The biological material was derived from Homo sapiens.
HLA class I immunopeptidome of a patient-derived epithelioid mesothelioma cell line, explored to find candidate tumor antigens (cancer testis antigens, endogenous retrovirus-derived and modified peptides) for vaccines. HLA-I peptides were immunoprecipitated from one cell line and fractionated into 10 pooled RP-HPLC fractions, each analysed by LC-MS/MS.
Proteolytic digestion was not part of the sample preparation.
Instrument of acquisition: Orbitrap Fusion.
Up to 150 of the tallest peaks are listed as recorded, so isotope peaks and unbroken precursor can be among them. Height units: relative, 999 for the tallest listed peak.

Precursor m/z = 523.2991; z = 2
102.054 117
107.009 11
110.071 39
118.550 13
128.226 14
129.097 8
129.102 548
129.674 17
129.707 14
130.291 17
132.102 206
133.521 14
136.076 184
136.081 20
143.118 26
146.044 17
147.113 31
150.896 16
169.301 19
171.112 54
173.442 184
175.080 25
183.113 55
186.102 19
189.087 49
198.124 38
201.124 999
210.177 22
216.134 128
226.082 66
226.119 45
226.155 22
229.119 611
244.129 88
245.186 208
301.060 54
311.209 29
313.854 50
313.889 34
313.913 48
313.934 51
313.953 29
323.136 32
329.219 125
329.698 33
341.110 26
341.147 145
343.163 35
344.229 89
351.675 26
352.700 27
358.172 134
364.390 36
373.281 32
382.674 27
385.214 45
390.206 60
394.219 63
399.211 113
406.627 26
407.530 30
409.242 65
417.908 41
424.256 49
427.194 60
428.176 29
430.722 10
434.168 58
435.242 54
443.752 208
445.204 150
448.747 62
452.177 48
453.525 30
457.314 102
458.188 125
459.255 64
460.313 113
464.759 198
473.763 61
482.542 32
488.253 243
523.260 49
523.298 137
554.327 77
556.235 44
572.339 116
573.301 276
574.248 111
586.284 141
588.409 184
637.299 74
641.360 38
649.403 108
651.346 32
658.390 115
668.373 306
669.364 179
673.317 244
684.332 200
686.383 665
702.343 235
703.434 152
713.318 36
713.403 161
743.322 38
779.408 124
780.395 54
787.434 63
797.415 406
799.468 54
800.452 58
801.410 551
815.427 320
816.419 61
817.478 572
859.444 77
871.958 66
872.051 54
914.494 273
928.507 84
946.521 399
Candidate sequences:
#1 VENDKSKIL, probability 99%
Error: +2.0 ppm | Bond coverage: 8 of 8 | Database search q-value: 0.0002 | Precursor neutral mass: 1044.584 Da | Order not fixed by the main ion series: none
What each peak is: 102.054 (immonium E), 132.102 (y1), 198.124 (int(KS-H2O)), 201.124 (a2), 216.134 (int(KS)), 229.119 (b2), 244.129 (int(DK)), 245.186 (y2), 311.209 (int(SKI-H2O)), 329.219 (int(SKI)), 343.163 (b3), 344.229 (int(KSK)), 358.172 (int(NDK)), 373.281 (y3), 409.242 (y7++), 445.204 (int(NDKS)), 448.747 (b8-H2O++), 457.314 (int(KSKI)), 458.188 (b4), 459.255 (int(DKSK)), 460.313 (y4), 464.759 (y8-H2O++), 473.763 (y8++), 523.298 (parent++), 586.284 (b5), 588.409 (y5), 673.317 (b6), 703.434 (y6), 799.468 (y7-H2O), 800.452 (y7-NH3), 801.410 (b7), 817.478 (y7), 914.494 (b8), 928.507 (y8-H2O), 946.521 (y8)